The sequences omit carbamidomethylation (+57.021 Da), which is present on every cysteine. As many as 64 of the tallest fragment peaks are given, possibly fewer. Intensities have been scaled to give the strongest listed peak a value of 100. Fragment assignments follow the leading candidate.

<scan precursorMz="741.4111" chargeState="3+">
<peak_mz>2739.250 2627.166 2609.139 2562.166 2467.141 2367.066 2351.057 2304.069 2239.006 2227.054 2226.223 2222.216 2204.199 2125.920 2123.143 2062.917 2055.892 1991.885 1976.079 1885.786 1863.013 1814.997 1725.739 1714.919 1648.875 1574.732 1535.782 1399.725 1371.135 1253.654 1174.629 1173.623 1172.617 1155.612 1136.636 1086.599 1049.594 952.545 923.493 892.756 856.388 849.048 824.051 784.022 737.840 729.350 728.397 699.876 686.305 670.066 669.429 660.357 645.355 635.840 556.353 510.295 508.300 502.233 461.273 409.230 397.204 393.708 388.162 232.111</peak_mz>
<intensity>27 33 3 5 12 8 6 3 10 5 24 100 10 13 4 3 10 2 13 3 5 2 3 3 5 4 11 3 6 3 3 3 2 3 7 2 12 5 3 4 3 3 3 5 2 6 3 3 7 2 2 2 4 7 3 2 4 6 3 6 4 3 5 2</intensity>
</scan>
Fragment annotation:
- y3, 409.230
- b4, 461.273
- y4, 508.300
- b5-H2O, 556.353
- b11++, 635.840
- y5, 645.355
- b6-H2O, 669.429
- y12++, 699.876
- y16-NH3++, 923.493
- y8, 952.545
- y9, 1049.594
- b9, 1086.599
- y10, 1136.636
- b10-H2O, 1155.612
- b10, 1173.623
- b10 isotope, 1174.629
- y13, 1535.782
- y14, 1648.875
- b15, 1714.919
- y16, 1863.013
- y17, 1976.079
- y18, 2123.143
- precursor, 2222.216
Leading candidate: VFLTLLHFDSPPIPHVPHR
Match probability: 99%
Mods: none; Formula: C107H160N28O24; Calculated mass: 2221.2160 Da; Matched intensity: 45%; Backbone bonds with an ion: 13 of 18; Neutral mass: 2221.211 Da

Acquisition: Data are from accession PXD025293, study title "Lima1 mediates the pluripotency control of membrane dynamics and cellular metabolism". The sample under study is from Mus musculus. The peptides come from proteins digested with trypsin. Recorded on timsTOF Pro. Fragment peaks have been charge-reduced to 1+ wherever their charge could be determined.